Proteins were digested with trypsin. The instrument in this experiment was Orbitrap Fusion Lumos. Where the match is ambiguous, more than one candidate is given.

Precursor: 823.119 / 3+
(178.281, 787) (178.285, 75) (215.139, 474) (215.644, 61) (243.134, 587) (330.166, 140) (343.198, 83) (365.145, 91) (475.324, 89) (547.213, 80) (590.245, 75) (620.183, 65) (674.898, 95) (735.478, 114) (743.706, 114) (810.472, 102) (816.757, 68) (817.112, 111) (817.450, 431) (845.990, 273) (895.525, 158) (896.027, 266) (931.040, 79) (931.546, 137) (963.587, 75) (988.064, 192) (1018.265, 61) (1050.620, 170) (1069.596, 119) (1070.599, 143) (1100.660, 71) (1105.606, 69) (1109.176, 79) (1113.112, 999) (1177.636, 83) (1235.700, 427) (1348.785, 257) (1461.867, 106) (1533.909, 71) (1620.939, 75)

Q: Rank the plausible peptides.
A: {"LESYNAVASAILGQSEVFISLKK": 0.99}

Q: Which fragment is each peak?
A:
m/z 475.324: y4
m/z 735.478: y6
m/z 963.587: y8
m/z 1050.620: y9
m/z 1235.700: y11
m/z 1348.785: y12
m/z 674.898: y12^2+
m/z 1461.867: y13
m/z 810.472: y15^2+
m/z 845.990: y16^2+
m/z 895.525: y17^2+
m/z 931.040: y18^2+
m/z 988.064: y19^2+
m/z 1069.596: y20^2+
m/z 1113.112: y21^2+
m/z 1177.636: y22^2+
m/z 243.134: b2
m/z 330.166: b3
m/z 590.245: b5-17
m/z 215.139: a2
m/z 817.112: precursor-18^3+
m/z 817.450: precursor-17^3+
m/z 343.198: internal ASAI
m/z 365.145: internal SYN
m/z 896.027: y17^2+ isotope
m/z 931.546: y18^2+ isotope